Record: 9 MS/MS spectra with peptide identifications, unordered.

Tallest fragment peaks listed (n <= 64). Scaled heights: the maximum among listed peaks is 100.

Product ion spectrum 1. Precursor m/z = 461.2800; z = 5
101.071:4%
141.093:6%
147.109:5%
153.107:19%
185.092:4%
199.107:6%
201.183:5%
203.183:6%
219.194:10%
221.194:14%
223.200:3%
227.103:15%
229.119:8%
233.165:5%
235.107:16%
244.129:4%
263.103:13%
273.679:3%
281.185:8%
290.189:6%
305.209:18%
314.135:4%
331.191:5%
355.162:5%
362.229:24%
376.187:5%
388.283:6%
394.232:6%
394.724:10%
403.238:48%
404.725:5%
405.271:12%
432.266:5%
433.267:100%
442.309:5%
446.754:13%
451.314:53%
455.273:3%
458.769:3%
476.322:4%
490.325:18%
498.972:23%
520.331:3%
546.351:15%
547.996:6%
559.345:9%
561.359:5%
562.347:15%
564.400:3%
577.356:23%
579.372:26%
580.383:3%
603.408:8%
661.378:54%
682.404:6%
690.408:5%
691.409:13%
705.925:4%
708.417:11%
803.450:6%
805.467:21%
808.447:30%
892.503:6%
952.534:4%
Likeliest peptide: [iTRAQ8plex]-GAIDFLGK[iTRAQ8plex]SPEQK[iTRAQ8plex] (prob. 0.99)
Bonds covered: 11 of 12
Neutral mass: 2301.364 Da
Annotation: imm Q (101.07) | int(SP) (185.09) | int(PE-28) (199.11) | int(PE) (227.10) | int(ID) (229.12) | int(DF-28) (235.11) | int(DF) (263.10) | y2(2+) (290.19) | cleaved tag (305.21) | int(SPE) (314.14) | int(PEQ) (355.16) | b1 (362.23) | int(IDF) (376.19) | y4-18(2+) (394.23) | y4-17(2+) (394.72) | y4(2+) (403.24) | a2 (405.27) | b2 (433.27) | y5(2+) (446.75) | y1 (451.31) | int(GK[iTRAQ8plex]) (490.33) | y8(3+) (498.97) | b3 (546.35) | y9(3+) (548.00) | int(GK[iTRAQ8plex]S-18) (559.35) | y2-18 (561.36) | y2-17 (562.35) | int(GK[iTRAQ8plex]S) (577.36) | y2 (579.37) | int(LGK[iTRAQ8plex]) (603.41) | b4 (661.38) | y7-18(2+) (682.40) | y3-18 (690.41) | y7(2+) (691.41) | b8(2+) (705.93) | y3 (708.42) | y4 (805.47) | b5 (808.45) | y5 (892.50)

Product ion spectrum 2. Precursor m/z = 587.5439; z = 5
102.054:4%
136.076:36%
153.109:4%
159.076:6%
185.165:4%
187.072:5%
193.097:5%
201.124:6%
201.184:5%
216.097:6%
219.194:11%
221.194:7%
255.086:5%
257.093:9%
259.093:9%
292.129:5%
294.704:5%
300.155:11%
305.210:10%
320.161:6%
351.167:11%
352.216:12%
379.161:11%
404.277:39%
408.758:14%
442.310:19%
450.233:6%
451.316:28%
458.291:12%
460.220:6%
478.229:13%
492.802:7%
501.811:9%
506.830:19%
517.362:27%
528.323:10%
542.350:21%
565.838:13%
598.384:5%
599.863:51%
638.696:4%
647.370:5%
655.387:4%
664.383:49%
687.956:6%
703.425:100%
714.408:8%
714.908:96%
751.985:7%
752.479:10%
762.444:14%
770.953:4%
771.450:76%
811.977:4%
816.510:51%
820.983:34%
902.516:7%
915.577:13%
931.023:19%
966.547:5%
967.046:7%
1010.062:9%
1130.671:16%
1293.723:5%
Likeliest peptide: [iTRAQ8plex]-VLADIVSAGYVLTEDAEK[iTRAQ8plex]K[iTRAQ8plex] (prob. 0.99)
Bonds covered: 17 of 18
Neutral mass: 2932.683 Da
Annotation: imm E (102.05) | imm Y (136.08) | int(SA) (159.08) | int(AD) (187.07) | int(SAG) (216.10) | int(AGY) (292.13) | int(LAD) (300.16) | cleaved tag (305.21) | int(GYV) (320.16) | int(SAGY) (379.16) | b1 (404.28) | y2(2+) (442.31) | y1 (451.32) | y3(2+) (506.83) | b2 (517.36) | y4(2+) (542.35) | y5(2+) (599.86) | y6(2+) (664.38) | b4 (703.43) | y7(2+) (714.91) | y8-18(2+) (762.44) | y8(2+) (771.45) | y9-18(2+) (811.98) | b5 (816.51) | y9(2+) (820.98) | y10(2+) (902.52) | b6 (915.58) | y11(2+) (931.02) | y12(2+) (966.55) | y12(2+) iso1 (967.05) | y13(2+) (1010.06) | b9 (1130.67) | b10 (1293.72)

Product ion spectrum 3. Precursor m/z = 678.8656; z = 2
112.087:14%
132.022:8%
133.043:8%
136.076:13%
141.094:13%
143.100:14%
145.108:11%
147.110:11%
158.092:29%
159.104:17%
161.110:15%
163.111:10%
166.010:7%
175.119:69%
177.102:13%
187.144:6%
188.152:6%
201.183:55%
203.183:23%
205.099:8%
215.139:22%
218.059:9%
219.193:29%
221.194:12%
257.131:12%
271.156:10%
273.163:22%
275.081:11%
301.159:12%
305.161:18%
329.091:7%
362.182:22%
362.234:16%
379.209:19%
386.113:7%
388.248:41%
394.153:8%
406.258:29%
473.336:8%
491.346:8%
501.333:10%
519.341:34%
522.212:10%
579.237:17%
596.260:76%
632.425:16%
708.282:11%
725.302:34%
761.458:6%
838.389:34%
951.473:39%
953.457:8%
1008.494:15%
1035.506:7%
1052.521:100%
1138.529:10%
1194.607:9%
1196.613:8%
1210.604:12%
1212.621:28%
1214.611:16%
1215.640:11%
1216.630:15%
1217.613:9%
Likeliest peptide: [iTRAQ8plex]-TLIEGC[Carbamidomethyl]GFR (prob. 0.99)
Bonds covered: 6 of 8
Neutral mass: 1355.717 Da
Annotation: imm R-17 (112.09) | imm C(cam) (133.04) | y1-17 (158.09) | y1 (175.12) | int(GC[Carbamidomethyl]G) (275.08) | y2-17 (305.16) | y3-17 (362.18) | y3 (379.21) | b1 (406.26) | a2 (491.35) | b2-18 (501.33) | b2 (519.34) | y4-17 (522.21) | y5-17 (579.24) | y5 (596.26) | b3 (632.43) | y6-17 (708.28) | y6 (725.30) | b4 (761.46) | y7 (838.39) | y8 (951.47)

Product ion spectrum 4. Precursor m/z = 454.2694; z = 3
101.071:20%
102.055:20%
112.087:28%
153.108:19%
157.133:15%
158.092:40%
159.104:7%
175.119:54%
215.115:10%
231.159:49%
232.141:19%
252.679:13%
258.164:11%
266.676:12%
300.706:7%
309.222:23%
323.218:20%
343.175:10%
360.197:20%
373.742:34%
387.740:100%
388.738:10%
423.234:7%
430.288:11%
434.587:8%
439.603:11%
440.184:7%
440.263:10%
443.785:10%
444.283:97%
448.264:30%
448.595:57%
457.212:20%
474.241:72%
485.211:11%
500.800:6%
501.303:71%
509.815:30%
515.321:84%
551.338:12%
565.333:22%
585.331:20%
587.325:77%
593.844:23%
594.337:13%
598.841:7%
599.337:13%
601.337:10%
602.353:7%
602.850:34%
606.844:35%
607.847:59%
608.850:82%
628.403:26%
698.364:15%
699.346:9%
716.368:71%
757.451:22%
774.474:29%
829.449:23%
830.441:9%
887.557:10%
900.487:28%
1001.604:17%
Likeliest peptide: [iTRAQ8plex]-RAIELNQGR (prob. 0.99)
Bonds covered: 8 of 8
Neutral mass: 1359.786 Da
Annotation: imm Q (101.07) | imm E (102.06) | imm R-17 (112.09) | y1-17 (158.09) | y1 (175.12) | y2-17 (215.12) | b1(2+) (231.16) | y2 (232.14) | b2-17(2+) (258.16) | b2(2+) (266.68) | b3(2+) (323.22) | y3-17 (343.18) | y3 (360.20) | b4(2+) (387.74) | b5(2+) (444.28) | parent-18(3+) (448.26) | parent-17(3+) (448.60) | y4-17 (457.21) | y4 (474.24) | b6(2+) (501.30) | b2-17 (515.32) | b7(2+) (565.33) | b8-17(2+) (585.33) | y5 (587.33) | b8(2+) (593.84) | b3-17 (628.40) | y6-18 (698.36) | y6-17 (699.35) | y6 (716.37) | b4-17 (757.45) | b4 (774.47) | y7 (829.45) | b5 (887.56) | y8 (900.49) | b6 (1001.60)

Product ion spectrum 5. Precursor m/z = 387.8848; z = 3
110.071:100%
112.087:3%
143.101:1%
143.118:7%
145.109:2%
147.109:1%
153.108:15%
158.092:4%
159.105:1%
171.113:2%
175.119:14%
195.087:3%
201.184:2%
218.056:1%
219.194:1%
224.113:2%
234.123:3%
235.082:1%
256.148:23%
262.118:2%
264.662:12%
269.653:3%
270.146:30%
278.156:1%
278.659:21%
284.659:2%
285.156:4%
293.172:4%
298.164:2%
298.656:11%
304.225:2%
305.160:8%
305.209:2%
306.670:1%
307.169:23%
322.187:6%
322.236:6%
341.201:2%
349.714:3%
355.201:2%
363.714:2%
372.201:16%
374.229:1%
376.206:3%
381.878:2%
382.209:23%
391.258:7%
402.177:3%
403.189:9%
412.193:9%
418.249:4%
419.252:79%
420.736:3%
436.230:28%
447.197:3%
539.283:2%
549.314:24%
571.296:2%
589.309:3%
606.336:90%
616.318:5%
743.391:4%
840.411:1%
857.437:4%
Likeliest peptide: [iTRAQ8plex]-NHGINFR (prob. 0.99)
Bonds covered: 6 of 6
Neutral mass: 1160.633 Da
Annotation: imm H (110.07) | imm R-17 (112.09) | int(GI-28) (143.12) | y1-17 (158.09) | int(GI) (171.11) | y1 (175.12) | int(HG) (195.09) | int(NF-28) (234.12) | int(NF) (262.12) | b2-18(2+) (269.65) | b2-17(2+) (270.15) | b2(2+) (278.66) | int(GIN) (285.16) | b3-18(2+) (298.16) | b3-17(2+) (298.66) | y2-17 (305.16) | b3(2+) (307.17) | y2 (322.19) | b4-17(2+) (355.20) | b4(2+) (363.71) | y6(2+) (372.20) | parent-18(3+) (381.88) | parent-17(3+) (382.21) | a1 (391.26) | b1 (419.25) | b5(2+) (420.74) | y3 (436.23) | b2-17 (539.28) | y4 (549.31) | y5-17 (589.31) | y5 (606.34) | y6 (743.39)

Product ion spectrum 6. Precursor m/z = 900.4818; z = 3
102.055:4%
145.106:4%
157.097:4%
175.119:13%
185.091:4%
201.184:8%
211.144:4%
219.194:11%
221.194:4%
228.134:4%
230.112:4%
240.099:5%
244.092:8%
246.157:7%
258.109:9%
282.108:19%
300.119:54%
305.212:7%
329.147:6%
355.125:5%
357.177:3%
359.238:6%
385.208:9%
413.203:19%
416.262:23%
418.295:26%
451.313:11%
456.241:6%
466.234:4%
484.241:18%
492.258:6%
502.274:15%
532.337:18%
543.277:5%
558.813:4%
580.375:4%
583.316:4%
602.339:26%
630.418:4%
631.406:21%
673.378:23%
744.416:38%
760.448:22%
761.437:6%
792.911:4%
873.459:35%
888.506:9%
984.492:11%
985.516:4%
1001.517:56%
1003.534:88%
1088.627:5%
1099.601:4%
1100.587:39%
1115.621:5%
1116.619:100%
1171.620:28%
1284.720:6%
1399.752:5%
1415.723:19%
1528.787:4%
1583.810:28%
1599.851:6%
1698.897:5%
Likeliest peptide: [iTRAQ8plex]-INVEQDLPSDLAVQEAAWGLAR (prob. 0.99)
Bonds covered: 20 of 21
Neutral mass: 2698.424 Da
Annotation: imm E (102.06) | int(PS-28) (157.10) | y1 (175.12) | int(PS) (185.09) | int(LP) (211.14) | int(VQ) (228.13) | int(EQ-28) (230.11) | int(EQ-18) (240.10) | int(QD) (244.09) | y2 (246.16) | int(EQ) (258.11) | int(PSD-18) (282.11) | int(PSD) (300.12) | cleaved tag (305.21) | int(QEA) (329.15) | int(VEQ) (357.18) | y3 (359.24) | int(DLPS) (413.20) | y4 (416.26) | b1 (418.30) | int(PSDLA) (484.24) | y9-18(2+) (492.26) | b2 (532.34) | y5 (602.34) | b3 (631.41) | y6 (673.38) | y7 (744.42) | b4 (760.45) | y8 (873.46) | b5 (888.51) | y9-17 (984.49) | b6-18 (985.52) | y9 (1001.52) | b6 (1003.53) | a7 (1088.63) | b7-17 (1099.60) | y10 (1100.59) | b7 (1116.62) | y11 (1171.62) | y12 (1284.72) | y13 (1399.75) | b10 (1415.72) | y15 (1583.81) | b12 (1599.85) | b13 (1698.90)

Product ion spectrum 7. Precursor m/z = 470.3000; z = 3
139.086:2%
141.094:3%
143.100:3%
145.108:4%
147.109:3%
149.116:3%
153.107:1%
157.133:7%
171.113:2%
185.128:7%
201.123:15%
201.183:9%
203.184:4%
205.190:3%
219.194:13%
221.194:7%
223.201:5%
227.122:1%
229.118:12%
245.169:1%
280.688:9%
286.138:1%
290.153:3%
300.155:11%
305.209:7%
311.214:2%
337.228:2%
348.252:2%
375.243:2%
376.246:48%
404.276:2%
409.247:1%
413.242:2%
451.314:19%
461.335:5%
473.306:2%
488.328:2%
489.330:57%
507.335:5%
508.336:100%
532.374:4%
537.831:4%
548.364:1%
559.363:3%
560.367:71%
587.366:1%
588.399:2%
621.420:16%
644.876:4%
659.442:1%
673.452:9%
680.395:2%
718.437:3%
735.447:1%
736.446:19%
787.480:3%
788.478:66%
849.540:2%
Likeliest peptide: [iTRAQ8plex]-AIALDLGK[iTRAQ8plex] (prob. 0.99)
Bonds covered: 7 of 7
Neutral mass: 1407.878 Da
Annotation: int(IA-28) (157.13) | int(LG) (171.11) | int(IA) (185.13) | int(LD-28) (201.12) | int(LD) (229.12) | int(DLG) (286.14) | int(ALD) (300.16) | cleaved tag (305.21) | y3(2+) (311.21) | a1 (348.25) | b1 (376.25) | y1 (451.31) | a2 (461.34) | b2 (489.33) | y2 (508.34) | a3 (532.37) | b3 (560.37) | y3 (621.42) | b4 (673.45) | y4-18 (718.44) | y4 (736.45) | b5 (788.48)

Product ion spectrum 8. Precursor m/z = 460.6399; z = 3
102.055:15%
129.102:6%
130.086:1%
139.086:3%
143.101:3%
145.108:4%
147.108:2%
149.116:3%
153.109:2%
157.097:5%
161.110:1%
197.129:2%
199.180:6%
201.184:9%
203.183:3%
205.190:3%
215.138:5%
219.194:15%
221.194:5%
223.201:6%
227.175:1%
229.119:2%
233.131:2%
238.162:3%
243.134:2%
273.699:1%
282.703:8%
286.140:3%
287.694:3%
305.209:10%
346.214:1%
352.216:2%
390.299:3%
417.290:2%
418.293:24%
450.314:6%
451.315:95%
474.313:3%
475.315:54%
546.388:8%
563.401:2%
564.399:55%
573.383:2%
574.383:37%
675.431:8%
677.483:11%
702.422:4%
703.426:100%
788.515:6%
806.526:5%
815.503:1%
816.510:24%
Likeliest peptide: [iTRAQ8plex]-IGVEIIK[iTRAQ8plex] (prob. 0.99)
Bonds covered: 6 of 6
Neutral mass: 1378.898 Da
Annotation: imm E (102.06) | int(GV-28) (129.10) | int(GV) (157.10) | int(II-28) (199.18) | int(EI-28) (215.14) | int(II) (227.18) | int(VE) (229.12) | int(EI) (243.13) | y2(2+) (282.70) | int(GVE) (286.14) | cleaved tag (305.21) | a1 (390.30) | b1 (418.29) | y1 (451.32) | b2 (475.32) | a3 (546.39) | y2 (564.40) | b3 (574.38) | a4 (675.43) | y3 (677.48) | b4 (703.43) | y4-18 (788.52) | y4 (806.53) | b5 (816.51)

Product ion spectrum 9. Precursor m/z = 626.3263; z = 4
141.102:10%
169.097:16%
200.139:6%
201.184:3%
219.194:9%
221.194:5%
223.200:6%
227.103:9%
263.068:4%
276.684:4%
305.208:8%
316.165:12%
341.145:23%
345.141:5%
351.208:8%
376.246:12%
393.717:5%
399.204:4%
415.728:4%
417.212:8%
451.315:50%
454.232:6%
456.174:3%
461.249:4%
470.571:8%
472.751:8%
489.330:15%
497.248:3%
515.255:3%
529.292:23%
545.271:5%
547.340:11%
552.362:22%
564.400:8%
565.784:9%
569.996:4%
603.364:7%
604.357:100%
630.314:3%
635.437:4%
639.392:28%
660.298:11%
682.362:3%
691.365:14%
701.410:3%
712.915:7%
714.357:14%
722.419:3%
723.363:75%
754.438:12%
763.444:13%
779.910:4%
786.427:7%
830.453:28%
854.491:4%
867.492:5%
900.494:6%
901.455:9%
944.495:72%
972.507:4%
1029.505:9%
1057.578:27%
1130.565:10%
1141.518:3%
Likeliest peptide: [iTRAQ8plex]-ALDPENLPAFTGADM[Oxidation]STK[iTRAQ8plex] (prob. 0.99)
Bonds covered: 14 of 17
Neutral mass: 2501.276 Da
Annotation: int(PA-28) (141.10) | int(PA) (169.10) | int(PE) (227.10) | int(DM[Oxidation]) (263.07) | y2(2+) (276.68) | cleaved tag (305.21) | int(PAF) (316.17) | int(PEN) (341.15) | int(TGAD) (345.14) | b1 (376.25) | y4(2+) (393.72) | int(PAFT) (417.21) | y1 (451.32) | b2 (489.33) | y7(2+) (515.26) | int(PAFTGA) (545.27) | y2 (552.36) | y8(2+) (565.78) | b3 (604.36) | y9-18(2+) (630.31) | y3 (639.39) | y11-64(2+) (691.37) | b4 (701.41) | y11-18(2+) (714.36) | y11(2+) (723.36) | y12(2+) (779.91) | y4 (786.43) | b5 (830.45) | y5 (901.46) | b6 (944.50) | y7 (1029.51) | b7 (1057.58) | y8 (1130.57)

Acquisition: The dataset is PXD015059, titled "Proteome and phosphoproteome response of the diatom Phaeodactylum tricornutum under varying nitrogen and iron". Sample organism: Phaeodactylum tricornutum. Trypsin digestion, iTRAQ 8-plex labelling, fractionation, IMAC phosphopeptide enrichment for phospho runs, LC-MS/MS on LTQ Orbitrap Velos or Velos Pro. Enzymatic digestion was performed using trypsin. What were the spectra measured on? LTQ Orbitrap Velos.